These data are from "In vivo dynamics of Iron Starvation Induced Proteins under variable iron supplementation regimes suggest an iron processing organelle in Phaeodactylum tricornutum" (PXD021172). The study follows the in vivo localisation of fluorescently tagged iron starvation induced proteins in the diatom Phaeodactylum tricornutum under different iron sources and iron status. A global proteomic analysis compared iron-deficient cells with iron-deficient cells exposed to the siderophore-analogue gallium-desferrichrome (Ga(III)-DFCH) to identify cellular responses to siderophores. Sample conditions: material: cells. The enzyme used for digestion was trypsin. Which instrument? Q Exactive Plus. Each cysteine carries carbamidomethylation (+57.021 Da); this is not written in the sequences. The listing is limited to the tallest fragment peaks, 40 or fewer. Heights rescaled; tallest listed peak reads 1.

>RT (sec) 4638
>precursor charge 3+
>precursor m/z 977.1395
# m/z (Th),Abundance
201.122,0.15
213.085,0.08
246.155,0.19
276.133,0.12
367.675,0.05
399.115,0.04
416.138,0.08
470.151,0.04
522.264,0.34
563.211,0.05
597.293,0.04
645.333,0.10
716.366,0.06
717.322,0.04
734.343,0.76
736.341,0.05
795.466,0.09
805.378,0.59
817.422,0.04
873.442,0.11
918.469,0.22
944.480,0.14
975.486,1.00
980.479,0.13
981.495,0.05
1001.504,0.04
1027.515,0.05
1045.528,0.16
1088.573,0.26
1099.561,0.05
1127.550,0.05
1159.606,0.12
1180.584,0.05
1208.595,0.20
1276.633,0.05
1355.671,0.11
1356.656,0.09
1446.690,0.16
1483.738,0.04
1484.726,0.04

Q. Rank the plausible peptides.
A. LDPDRLYATYFQGDDALGLAPDFEAR (prob. 0.99)

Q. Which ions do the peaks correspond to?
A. a2+ (201.122); DP internal (213.085); y2+ (246.155); FQ internal (276.133); y6++ (367.675); QGDD internal (416.138); y4+ (522.264); b5+ (597.293); PDRLY internal (645.333); PDRLYA internal (716.366); y6-NH3+ (717.322); y6+ (734.343); y7+ (805.378); b7+ (873.442); y8+ (918.469); b8+ (944.480); y9+ (975.486); b9-H2O+ (1027.515); b9+ (1045.528); y10+ (1088.573); y11+ (1159.606); b10+ (1208.595); b11+ (1355.671); y14+ (1446.690); b12+ (1483.738)

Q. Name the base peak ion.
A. Ion: y9+. m/z: 975.486. Corresponds to the last 9 residues (GLAPDFEAR), charge 1+.

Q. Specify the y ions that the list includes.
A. y2, y4, y6, y7, y8, y9, y10, y11 and y14.